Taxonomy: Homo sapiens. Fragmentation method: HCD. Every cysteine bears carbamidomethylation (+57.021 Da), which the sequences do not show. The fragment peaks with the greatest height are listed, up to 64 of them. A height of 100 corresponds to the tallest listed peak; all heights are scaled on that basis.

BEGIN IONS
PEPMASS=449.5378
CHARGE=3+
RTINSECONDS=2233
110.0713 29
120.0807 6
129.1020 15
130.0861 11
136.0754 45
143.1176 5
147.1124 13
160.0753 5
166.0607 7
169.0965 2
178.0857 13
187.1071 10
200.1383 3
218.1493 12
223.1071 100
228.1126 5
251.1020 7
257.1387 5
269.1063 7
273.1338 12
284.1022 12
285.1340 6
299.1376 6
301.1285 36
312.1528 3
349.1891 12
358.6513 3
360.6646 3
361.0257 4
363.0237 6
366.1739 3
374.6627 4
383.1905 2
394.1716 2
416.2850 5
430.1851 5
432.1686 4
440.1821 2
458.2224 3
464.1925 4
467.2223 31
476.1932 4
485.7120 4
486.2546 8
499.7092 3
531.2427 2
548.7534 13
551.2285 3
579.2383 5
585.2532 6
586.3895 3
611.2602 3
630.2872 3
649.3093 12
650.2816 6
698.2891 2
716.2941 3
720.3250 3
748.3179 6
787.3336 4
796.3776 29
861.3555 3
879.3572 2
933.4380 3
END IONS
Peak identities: 110.0713 Imm-H; 120.0807 Imm-F; 129.1020 y1-18; 130.0861 y1-17; 136.0754 Imm-Y; 147.1124 y1; 200.1383 y2-18; 218.1493 y2; 223.1071 a2; 251.1020 b2; 257.1387 HF-28 internal; 269.1063 HM internal; 273.1338 YH-28 internal; 285.1340 HF internal; 301.1285 YH internal; 349.1891 y3; 366.1739 y8^3; 432.1686 YHM internal; 464.1925 YYH internal; 467.2223 y7^2; 499.7092 b7^2; 548.7534 y8^2; 551.2285 b4; 579.2383 FYHM internal; 585.2532 HFYH internal; 611.2602 YYHF internal; 630.2872 y9^2; 649.3093 y5; 698.2891 b5; 796.3776 y6; 861.3555 b6; 933.4380 y7
Proposed sequence: SYYHFYHMAK
Est. probability: 99%
Theoretical neutral mass: 1345.5914 Da
Error: +0.1 ppm
Cleavages seen: 9 of 9
Neutral mass: 1345.592 Da
Order taken from the database: none